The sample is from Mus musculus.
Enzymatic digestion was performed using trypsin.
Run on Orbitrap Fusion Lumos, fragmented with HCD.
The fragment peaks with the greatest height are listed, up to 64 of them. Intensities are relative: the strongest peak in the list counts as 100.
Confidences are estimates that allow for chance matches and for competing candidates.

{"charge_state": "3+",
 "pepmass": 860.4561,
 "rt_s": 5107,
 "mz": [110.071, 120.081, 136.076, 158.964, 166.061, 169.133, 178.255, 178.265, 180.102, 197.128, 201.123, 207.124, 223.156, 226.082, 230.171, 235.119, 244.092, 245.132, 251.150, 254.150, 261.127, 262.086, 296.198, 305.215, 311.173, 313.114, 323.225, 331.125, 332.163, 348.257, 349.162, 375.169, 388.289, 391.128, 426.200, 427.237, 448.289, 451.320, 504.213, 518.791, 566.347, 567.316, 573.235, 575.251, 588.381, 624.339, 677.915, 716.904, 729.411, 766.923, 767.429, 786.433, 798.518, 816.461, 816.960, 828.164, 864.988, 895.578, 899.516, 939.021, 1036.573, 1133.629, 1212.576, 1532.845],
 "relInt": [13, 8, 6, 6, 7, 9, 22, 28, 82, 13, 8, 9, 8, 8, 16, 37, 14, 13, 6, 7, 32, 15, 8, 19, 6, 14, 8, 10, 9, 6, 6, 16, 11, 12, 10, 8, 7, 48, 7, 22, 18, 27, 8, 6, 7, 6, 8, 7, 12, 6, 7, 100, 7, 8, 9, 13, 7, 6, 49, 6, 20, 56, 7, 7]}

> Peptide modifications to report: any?
Yes, as follows: oxidation on M2 and a TMTpro tag on K20.

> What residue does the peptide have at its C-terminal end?
It is lysine (K).

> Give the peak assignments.
imm(H) 110.071 | imm(Y) 136.076 | b2-64 197.128 | SL internal 201.123 | PH-28 internal 207.124 | HI-28 internal 223.156 | NE-18 internal 226.082 | PH internal 235.119 | NE internal 244.092 | LM internal 245.132 | HI internal 251.150 | b2 261.127 | M[+15.9949]N internal 262.086 | cleaved tag 305.215 | b3-64 311.173 | NES-18 internal 313.114 | NES internal 331.125 | SLM internal 332.163 | NPH internal 349.162 | b3 375.169 | M[+15.9949]NE internal 391.128 | y1 451.320 | b4 504.213 | y6^2+ 518.791 | y2 566.347 | y7^2+ 567.316 | b5-18 573.235 | y8^2+ 624.339 | y3 729.411 | y11^2+ 766.923 | y11^2+ M+1 767.429 | y4 786.433 | y12^2+ 816.461 | y12^2+ M+1 816.960 | y5 899.516 | y6 1036.573 | y7 1133.629 | y11 1532.845

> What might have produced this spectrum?
LM[+15.9949]NESLMLVTALNPHIGYDK[+304.2071]
Posterior probability: 98%